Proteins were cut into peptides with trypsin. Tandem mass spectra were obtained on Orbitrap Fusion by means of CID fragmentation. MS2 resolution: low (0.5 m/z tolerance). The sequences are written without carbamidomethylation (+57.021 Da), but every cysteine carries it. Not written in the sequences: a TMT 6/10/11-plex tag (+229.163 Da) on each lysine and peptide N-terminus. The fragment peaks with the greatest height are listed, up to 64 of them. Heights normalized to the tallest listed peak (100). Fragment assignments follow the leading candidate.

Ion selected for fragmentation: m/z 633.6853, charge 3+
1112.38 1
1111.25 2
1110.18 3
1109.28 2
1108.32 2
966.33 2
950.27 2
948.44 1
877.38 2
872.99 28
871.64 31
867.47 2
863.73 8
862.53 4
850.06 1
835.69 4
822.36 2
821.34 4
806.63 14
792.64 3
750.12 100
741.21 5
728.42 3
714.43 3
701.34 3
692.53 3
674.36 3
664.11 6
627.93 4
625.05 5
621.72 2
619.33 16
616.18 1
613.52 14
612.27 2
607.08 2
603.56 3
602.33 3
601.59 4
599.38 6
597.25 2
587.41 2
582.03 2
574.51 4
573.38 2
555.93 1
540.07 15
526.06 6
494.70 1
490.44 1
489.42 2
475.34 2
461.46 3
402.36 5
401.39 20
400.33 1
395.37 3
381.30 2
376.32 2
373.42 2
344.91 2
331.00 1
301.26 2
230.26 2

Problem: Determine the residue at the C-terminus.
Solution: Arginine (R)

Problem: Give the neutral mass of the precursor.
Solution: 1898.034 Da, which is the difference m/z − 1.00728 multiplied by 3.

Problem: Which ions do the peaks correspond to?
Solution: y3 +ILR 401.39; y6 +TGD 674.36; y7 +F 821.34; b3^2 +KTT 395.37; b4^2 +C 475.34; b5^2 +E 540.07; b6^2 +F 613.52; b7^2 +T 664.11; b8^2 +G 692.53; b9^2 +D 750.12; b10^2 +I 806.63; y3 isotope 402.36; y7 isotope 822.36

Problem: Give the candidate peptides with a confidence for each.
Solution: KTTCEFTGDILR
Confidence: near certain, 99%

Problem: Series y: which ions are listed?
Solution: y3, y6 and y7.

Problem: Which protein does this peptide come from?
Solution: V-type proton ATPase subunit B, kidney isoform (ATP6V1B1, P15313), residues 103 to 114.

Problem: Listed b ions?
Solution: b3, b4, b5, b6, b7, b8, b9 and b10.